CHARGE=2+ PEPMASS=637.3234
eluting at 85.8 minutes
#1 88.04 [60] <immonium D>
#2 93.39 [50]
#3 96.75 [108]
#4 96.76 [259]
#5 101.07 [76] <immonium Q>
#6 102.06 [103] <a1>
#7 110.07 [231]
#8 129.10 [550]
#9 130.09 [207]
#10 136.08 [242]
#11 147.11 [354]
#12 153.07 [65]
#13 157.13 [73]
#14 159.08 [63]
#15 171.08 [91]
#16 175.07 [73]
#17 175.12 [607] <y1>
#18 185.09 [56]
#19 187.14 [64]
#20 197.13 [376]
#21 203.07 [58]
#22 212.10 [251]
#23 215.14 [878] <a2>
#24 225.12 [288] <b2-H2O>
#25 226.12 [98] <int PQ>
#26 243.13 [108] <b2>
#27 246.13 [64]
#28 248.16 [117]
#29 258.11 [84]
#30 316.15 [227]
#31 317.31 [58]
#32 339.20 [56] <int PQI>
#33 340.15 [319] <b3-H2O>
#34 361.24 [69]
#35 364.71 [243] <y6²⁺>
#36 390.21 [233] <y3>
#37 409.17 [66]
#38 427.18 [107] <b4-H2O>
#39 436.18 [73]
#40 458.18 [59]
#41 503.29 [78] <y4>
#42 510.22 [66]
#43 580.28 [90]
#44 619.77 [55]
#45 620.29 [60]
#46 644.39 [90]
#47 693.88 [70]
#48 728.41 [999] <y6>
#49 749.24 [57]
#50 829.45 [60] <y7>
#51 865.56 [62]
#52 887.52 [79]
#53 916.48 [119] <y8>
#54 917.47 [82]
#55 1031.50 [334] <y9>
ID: EIDSTPQISQR
Probability correct: 99%
PTMs: none; Chemical formula: C52H88N16O21; Theoretical neutral mass: 1272.6310 Da; Matched intensity: 50%; Bond coverage: 7 of 10; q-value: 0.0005; Source protein: Rho guanine nucleotide exchange factor 11 (TRIADDRAFT_62108, B3SCV3); Residues: 431-441
Probable second peptide in the scan: SDLAKDPSVLTK, charge 2, m/z 637.35; its peaks: 147.11 (y1); 203.07 (b2); 248.16 (y2); 316.15 (b3); 361.24 (y3); 644.39 (y6); 887.52 (y8)

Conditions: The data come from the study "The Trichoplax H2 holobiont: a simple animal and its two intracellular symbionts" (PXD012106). Taxon: Trichoplax sp. H2. Cleavage enzyme: trypsin. These are HCD spectra acquired on Q Exactive.